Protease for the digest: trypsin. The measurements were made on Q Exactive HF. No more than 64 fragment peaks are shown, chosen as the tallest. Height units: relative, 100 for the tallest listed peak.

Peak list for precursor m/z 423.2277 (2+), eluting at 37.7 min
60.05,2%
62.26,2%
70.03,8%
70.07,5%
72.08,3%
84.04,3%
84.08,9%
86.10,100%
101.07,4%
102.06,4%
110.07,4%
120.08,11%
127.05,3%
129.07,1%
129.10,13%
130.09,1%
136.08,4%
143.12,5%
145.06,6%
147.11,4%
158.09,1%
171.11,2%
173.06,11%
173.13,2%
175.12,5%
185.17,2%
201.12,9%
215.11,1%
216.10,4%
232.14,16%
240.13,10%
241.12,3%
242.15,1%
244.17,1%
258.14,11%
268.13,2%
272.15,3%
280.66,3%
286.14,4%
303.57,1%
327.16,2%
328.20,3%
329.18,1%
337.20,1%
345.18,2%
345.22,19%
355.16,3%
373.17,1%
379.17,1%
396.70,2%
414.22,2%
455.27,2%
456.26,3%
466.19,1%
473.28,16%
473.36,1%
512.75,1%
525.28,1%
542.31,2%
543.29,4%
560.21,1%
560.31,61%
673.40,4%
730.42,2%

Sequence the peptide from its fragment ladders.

Precursor: m/z 423.2277; charge: 2+; neutral mass: 844.441 Da.

y ladder, starting at 19.018 for water plus a proton, read from the C-terminus:
y1 175.12: +156.10 = R
y2 232.14: +57.02 = G
y3 345.22: +113.08 = L/I
y4 473.28: +128.06 = Q
y5 560.31: +87.03 = S
y6 673.40: +113.09 = L/I
y7 730.42: +57.02 = G
Gap between the last y ion and the whole peptide (MH+): 115.03 = tentatively D

b series, read from the N-terminus, beginning at a proton (1.007):
b2 173.06: +172.05 = possibly D + G
b3 286.14: +113.08 = L/I
b4 373.17: +87.03 = S

Result: <gap 115.03>GLSQLGR, incomplete where a mass is shown. I and L are not distinguished.

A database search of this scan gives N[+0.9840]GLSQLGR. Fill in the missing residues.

- N[+0.9840]: calculated 115.027, observed 115.03
The peptide's calculated mass is 844.440 Da.

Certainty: very high
Fragment matches: 175.12 y_1, 232.14 y_2, 345.22 y_3, 473.28 y_4, 560.31 y_5, 280.66 y_5 2+, 673.40 y_6, 337.20 y_6 2+, 730.42 y_7, 173.06 b_2, 286.14 b_3, 373.17 b_4, 158.09 y_1-NH3, 215.11 y_2-NH3, 328.20 y_3-NH3, 455.27 y_4-H2O, 456.26 y_4-NH3, 542.31 y_5-H2O, 543.29 y_5-NH3, 272.15 y_5-NH3 2+, 268.13 b_3-H2O, 355.16 b_4-H2O, 145.06 a_2, 258.14 a_3, 345.18 a_4, 414.22 precursor-H2O 2+, 143.12 int(GL-CO), 171.11 int(GL), 173.13 int(LS-CO), 201.12 int(LS), 216.10 int(SQ), 242.15 int(QL), 329.18 int(LSQ), 60.05 immonium S, 84.04 immonium Q-NH3, 86.10 immonium L/I, 101.07 immonium Q